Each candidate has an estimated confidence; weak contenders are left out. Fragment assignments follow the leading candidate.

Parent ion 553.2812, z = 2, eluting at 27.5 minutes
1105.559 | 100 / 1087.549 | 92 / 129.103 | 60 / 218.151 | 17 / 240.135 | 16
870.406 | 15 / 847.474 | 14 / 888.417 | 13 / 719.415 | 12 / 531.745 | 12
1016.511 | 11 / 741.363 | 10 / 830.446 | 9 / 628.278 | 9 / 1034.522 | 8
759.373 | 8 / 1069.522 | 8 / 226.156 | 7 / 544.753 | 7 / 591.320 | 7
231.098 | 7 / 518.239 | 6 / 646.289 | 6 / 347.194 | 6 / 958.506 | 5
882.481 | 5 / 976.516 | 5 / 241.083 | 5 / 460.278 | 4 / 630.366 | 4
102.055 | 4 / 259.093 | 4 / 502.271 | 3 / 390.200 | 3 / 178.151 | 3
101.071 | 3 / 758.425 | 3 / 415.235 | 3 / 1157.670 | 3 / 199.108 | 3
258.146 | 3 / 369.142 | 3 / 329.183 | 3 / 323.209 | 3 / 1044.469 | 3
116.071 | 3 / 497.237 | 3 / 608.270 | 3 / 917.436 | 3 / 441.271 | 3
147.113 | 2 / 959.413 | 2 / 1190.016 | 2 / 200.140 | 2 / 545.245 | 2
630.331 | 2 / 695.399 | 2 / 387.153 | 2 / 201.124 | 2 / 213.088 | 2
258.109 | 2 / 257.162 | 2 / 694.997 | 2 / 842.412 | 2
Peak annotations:
101.071 → immonium Q
102.055 → a1
200.140 → y2-H2O
201.124 → y2-NH3
218.151 → y2
231.098 → a2
241.083 → b2-H2O
259.093 → b2
329.183 → y3-H2O
347.194 → y3
369.142 → b3-H2O
387.153 → b3
415.235 → y7-H2O++
460.278 → y4
497.237 → b4-H2O
502.271 → internal-KMIE
591.320 → y5
628.278 → b5-H2O
646.289 → b5
719.415 → y6
741.363 → b6-H2O
759.373 → b6
830.446 → y7-NH3
847.474 → y7
870.406 → b7-H2O
888.417 → b7
958.506 → y8-H2O
976.516 → y8
1016.511 → b8
1105.559 → precursor
Best candidate: EEQKMIEKA (99%)
PTMs: none; Chemical formula: C46H80N12O17S; Protein match: Mitochondrial import inner membrane translocase subunit Tim22 (TIMM22, Q9Y584); Location: 57-65; Taxon: Homo sapiens; Observed mass: 1104.548 Da; Order not shown by the fragments: none

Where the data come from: Species: Homo sapiens. The sample: strain: HCT116; material: colon cancer cells. The experiment did not involve protease digestion of the sample. Instrument used: Orbitrap Fusion Lumos.